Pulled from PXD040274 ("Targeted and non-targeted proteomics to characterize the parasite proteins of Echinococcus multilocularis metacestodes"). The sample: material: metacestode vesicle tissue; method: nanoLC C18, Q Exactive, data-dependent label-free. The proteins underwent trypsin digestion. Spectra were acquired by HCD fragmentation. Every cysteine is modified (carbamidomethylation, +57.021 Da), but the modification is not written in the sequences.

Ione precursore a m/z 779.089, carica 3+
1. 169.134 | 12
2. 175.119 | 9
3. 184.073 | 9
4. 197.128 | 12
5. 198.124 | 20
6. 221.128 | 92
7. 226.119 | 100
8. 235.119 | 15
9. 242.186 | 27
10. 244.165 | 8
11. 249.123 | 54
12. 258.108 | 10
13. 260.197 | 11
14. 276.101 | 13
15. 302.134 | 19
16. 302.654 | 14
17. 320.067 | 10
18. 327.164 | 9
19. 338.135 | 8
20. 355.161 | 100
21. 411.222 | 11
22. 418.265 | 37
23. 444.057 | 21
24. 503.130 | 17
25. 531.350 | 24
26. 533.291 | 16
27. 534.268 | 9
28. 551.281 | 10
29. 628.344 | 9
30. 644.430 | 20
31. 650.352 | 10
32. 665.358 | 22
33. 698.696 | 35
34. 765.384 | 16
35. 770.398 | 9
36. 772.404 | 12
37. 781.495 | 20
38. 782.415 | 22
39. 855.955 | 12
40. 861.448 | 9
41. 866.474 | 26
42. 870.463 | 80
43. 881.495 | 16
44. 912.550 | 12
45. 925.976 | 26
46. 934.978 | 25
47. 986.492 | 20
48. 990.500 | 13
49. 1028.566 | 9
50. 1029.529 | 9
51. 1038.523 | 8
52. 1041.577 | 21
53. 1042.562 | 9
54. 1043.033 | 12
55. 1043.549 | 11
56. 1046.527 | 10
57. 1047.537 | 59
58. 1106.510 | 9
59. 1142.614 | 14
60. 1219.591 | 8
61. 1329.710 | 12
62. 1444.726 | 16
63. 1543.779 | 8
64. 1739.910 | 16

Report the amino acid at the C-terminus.
The residue is lysine (K).

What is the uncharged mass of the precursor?
(m/z − 1.00728) × 3 = 2334.245 Da.

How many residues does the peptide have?
20 residues in total.

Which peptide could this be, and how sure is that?
LKPQEPVVDCKEMHLIGTLK
Probability correct: 99%

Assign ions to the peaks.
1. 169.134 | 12 n/a
2. 175.119 | 9 n/a
3. 184.073 | 9 n/a
4. 197.128 | 12 n/a
5. 198.124 | 20 n/a
6. 221.128 | 92 n/a
7. 226.119 | 100 n/a
8. 235.119 | 15 n/a
9. 242.186 | 27 b2
10. 244.165 | 8 n/a
11. 249.123 | 54 n/a
12. 258.108 | 10 n/a
13. 260.197 | 11 y2
14. 276.101 | 13 n/a
15. 302.134 | 19 n/a
16. 302.654 | 14 n/a
17. 320.067 | 10 n/a
18. 327.164 | 9 n/a
19. 338.135 | 8 n/a
20. 355.161 | 100 internal-PQE
21. 411.222 | 11 internal-PVVD
22. 418.265 | 37 y4
23. 444.057 | 21 n/a
24. 503.130 | 17 n/a
25. 531.350 | 24 y5
26. 533.291 | 16 n/a
27. 534.268 | 9 n/a
28. 551.281 | 10 internal-PQEPV
29. 628.344 | 9 n/a
30. 644.430 | 20 y6
31. 650.352 | 10 internal-PQEPVV
32. 665.358 | 22 y11²⁺
33. 698.696 | 35 y18³⁺
34. 765.384 | 16 n/a
35. 770.398 | 9 n/a
36. 772.404 | 12 y13²⁺
37. 781.495 | 20 y7
38. 782.415 | 22 n/a
39. 855.955 | 12 n/a
40. 861.448 | 9 y15-H2O²⁺
41. 866.474 | 26 n/a
42. 870.463 | 80 y15²⁺
43. 881.495 | 16 n/a
44. 912.550 | 12 y8
45. 925.976 | 26 y16-H2O²⁺
46. 934.978 | 25 y16²⁺
47. 986.492 | 20 n/a
48. 990.500 | 13 y17-NH3²⁺
49. 1028.566 | 9 n/a
50. 1029.529 | 9 b18-H2O²⁺
51. 1038.523 | 8 b18²⁺
52. 1041.577 | 21 y9
53. 1042.562 | 9 n/a
54. 1043.033 | 12 n/a
55. 1043.549 | 11 n/a
56. 1046.527 | 10 n/a
57. 1047.537 | 59 y18²⁺
58. 1106.510 | 9 n/a
59. 1142.614 | 14 n/a
60. 1219.591 | 8 n/a
61. 1329.710 | 12 y11
62. 1444.726 | 16 y12
63. 1543.779 | 8 y13
64. 1739.910 | 16 y15